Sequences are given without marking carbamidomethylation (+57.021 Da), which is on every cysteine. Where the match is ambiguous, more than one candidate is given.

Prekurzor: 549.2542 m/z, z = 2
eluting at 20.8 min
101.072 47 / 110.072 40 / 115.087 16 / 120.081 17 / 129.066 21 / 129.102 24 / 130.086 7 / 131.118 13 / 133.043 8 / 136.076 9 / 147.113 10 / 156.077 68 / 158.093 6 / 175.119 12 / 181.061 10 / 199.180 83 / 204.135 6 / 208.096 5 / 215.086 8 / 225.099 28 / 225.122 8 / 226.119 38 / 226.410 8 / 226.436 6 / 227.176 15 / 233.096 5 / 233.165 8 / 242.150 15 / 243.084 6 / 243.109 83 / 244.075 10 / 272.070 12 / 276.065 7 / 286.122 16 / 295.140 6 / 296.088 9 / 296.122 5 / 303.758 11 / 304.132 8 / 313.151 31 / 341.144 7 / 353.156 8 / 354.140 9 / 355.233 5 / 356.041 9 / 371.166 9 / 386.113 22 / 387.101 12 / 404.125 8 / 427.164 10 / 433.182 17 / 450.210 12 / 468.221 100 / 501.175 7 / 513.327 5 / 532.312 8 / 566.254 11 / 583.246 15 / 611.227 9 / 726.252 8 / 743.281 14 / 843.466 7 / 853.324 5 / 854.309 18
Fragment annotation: 156.077: y1, 243.109: y2, 371.166: y3, 468.221: y4, 583.246: y5, 743.281: y6, 227.176: b2, 355.233: b3, 225.099: y2-H2O, 353.156: y3-H2O, 354.140: y3-NH3, 450.210: y4-H2O, 726.252: y6-NH3, 853.324: y7-H2O, 854.309: y7-NH3, 427.164: y7-H2O^2, 199.180: a2, 226.119: int PQ, 242.150: int LQ, 276.065: int CD, 295.140: int PQS-H2O, 313.151: int PQS, 341.144: int DPQ, 404.125: int QCD, 501.175: int QCDP, 101.072: Imm-Q, 110.072: Imm-H, 133.043: Imm-C(cam)
Leading candidate: LLQCDPQSH, 0.99
Mods: only the fixed ones; Monoisotopic mass: 1096.4971 Da; Mass error: -3.0 ppm; Bonds covered: 7 of 8; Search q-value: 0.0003; Protein match: Neurocalcin homolog (Nca, P42325); Location: 182-190; Organism: Drosophila melanogaster

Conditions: Organism: Drosophila melanogaster. Conditions of this sample: extract: affinity pull-down. Enzyme: trypsin. Mass spectrometer: Q Exactive. Fragmentation method: HCD.